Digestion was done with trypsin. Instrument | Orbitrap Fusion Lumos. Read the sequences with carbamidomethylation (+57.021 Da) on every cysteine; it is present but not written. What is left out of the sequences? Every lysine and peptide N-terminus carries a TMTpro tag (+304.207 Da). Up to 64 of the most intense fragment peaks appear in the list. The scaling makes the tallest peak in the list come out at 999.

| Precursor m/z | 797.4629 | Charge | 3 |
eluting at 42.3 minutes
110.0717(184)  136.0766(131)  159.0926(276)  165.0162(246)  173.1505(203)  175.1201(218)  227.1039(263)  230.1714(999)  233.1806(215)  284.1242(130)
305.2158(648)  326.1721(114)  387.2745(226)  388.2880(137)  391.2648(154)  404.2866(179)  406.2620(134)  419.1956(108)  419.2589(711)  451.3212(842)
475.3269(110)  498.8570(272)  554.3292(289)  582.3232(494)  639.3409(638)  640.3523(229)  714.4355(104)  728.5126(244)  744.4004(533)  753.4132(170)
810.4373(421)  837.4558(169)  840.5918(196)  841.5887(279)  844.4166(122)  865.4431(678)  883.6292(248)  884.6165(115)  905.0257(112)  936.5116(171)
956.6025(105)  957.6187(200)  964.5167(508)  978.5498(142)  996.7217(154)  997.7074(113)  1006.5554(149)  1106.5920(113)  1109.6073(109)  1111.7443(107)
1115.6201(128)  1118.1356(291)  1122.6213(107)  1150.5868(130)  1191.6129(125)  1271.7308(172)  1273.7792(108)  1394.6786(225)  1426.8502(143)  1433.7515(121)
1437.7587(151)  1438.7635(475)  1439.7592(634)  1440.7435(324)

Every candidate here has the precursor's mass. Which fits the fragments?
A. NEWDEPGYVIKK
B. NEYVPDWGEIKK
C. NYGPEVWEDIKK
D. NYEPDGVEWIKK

Which one? C, NYGPEVWEDIKK. In terms of matched b and y ions, the counts are 6 for A, 7 for B, 14 for C and 8 for D.

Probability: 0.99
Labelled peaks: 451.3212 -> y1; 883.6292 -> y2; 996.7217 -> y3; 498.8570 -> y3²⁺; 1111.7443 -> y4; 1426.8502 -> y6; 905.0257 -> y10²⁺; 419.2589 -> b1; 582.3232 -> b2; 639.3409 -> b3; 865.4431 -> b5; 964.5167 -> b6; 1150.5868 -> b7; 1394.6786 -> b9; 391.2648 -> a1; 554.3292 -> a2; 936.5116 -> a6; 284.1242 -> int. GPE; 326.1721 -> int. PEV; 136.0766 -> immonium Y; 159.0926 -> immonium W; 305.2158 -> tag ion